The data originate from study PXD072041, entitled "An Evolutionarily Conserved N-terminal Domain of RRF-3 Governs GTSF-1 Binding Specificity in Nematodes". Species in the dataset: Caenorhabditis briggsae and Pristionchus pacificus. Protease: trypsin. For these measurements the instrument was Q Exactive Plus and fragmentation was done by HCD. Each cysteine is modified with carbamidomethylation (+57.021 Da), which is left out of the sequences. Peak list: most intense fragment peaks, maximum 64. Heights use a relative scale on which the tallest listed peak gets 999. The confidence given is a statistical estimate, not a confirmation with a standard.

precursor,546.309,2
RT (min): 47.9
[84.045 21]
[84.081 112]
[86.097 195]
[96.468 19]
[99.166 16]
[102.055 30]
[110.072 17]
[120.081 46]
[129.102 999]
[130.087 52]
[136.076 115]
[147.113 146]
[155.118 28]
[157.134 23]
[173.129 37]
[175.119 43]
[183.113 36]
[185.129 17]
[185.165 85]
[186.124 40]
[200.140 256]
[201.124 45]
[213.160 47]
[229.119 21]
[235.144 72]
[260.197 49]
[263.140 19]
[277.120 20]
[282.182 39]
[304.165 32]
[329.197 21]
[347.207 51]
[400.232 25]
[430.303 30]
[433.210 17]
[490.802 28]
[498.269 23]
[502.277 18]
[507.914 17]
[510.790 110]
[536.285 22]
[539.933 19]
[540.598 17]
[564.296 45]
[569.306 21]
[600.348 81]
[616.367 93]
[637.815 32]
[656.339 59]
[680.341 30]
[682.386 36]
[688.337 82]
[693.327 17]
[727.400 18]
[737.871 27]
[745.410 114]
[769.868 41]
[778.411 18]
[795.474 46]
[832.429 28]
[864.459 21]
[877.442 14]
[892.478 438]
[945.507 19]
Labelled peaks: 147.113 (y1 +K), 260.197 (y2 +I), 430.303 (y4 +GL), 616.367 (y6 +GE), 745.410 (y7 +E), 892.478 (y8 +F), 510.790 (y9 2+ +K), 200.140 (b2 +AK), 347.207 (b3 +F), 945.507 (b9), 129.102 (y1-H2O), 130.087 (y1-NH3), 727.400 (y7-H2O), 502.277 (y9-NH3 2+), 183.113 (b2-NH3), 329.197 (b3-H2O), 84.045 (immonium E-H2O), 84.081 (immonium K-NH3), 86.097 (immonium L/I), 102.055 (immonium E), 120.081 (immonium F)
Candidates, best first:
- AKFEGEGLIK (0.99)
PTMs: none | Formula: C50H82N12O15 | Share of listed intensity explained: 66% | Bonds covered: 7 of 9 | Source protein: Unc-54 (WBGene00117763, A0A2A6B7G8) | Organism: Pristionchus pacificus | Order not fixed by the main ion series: G5-E6, G7-L8